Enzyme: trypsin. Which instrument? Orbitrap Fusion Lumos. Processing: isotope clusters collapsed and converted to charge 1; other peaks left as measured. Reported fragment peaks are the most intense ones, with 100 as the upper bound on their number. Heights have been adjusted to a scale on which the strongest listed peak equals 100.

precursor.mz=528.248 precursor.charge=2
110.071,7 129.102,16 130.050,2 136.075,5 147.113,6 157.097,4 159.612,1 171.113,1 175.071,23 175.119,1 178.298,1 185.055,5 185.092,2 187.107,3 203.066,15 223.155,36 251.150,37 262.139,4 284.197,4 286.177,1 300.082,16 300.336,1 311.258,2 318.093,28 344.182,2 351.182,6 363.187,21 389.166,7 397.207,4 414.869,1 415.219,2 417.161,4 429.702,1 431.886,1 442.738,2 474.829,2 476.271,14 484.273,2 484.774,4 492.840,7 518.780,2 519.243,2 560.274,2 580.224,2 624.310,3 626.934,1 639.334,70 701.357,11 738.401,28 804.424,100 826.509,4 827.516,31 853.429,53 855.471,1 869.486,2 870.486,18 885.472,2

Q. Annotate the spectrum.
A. y5 (639.334) | y7 (853.429) | b3 (318.093) | y6 (738.401) | a2 (175.071) | y3 (363.187) | y1-H2O (129.102) | b3-H2O (300.082) | b2 (203.066) | y4 (476.271) | a4 (389.166) | y1 (147.113) | b2-H2O (185.055) | imm Y (136.075) | b4 (417.161) | y2 (262.139) | b5 (580.224) | parent-H2O^2+ (519.243)

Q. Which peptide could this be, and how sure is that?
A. DSDVYITDK
Confidence: 99%

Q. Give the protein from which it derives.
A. T cell receptor alpha chain constant (TRAC, P01848), residues 38 to 46; it is shared, with other genes numbering 1.

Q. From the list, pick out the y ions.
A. y1, y2, y3, y4, y5, y6 and y7.

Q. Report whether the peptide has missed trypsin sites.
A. No missed sites.

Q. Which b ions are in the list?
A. b2, b3, b4 and b5.